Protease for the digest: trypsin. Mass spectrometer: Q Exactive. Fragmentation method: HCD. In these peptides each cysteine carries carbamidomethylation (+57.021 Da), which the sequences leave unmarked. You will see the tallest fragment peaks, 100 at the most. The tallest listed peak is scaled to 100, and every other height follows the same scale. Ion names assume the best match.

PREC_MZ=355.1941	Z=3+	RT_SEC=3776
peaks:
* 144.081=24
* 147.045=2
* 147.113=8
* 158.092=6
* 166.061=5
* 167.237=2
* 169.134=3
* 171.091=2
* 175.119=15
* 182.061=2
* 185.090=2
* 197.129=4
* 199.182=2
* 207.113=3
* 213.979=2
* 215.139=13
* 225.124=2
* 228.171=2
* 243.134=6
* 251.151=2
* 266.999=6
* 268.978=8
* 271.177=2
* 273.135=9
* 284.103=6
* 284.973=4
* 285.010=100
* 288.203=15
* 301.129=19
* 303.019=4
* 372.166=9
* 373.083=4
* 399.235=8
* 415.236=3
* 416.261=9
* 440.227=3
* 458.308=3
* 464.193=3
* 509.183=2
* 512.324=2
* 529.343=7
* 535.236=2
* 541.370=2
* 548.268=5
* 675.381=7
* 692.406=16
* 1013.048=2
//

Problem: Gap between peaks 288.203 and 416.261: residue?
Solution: Subtraction gives 128.058, which matches the residue mass of glutamine (Q) (128.059).

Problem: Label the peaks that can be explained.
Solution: 158.092 = y1-NH3, 175.119 = y1, 207.113 = a2, 271.177 = y2-NH3, 288.203 = y2, 372.166 = b3, 399.235 = y3-NH3, 415.236 = y6++, 416.261 = y3, 464.193 = int. YHY, 512.324 = y4-NH3, 529.343 = y4, 675.381 = y5-NH3, 692.406 = y5

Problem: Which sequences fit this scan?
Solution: AYHYLQLR
Probability: 99%

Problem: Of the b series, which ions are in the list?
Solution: b3.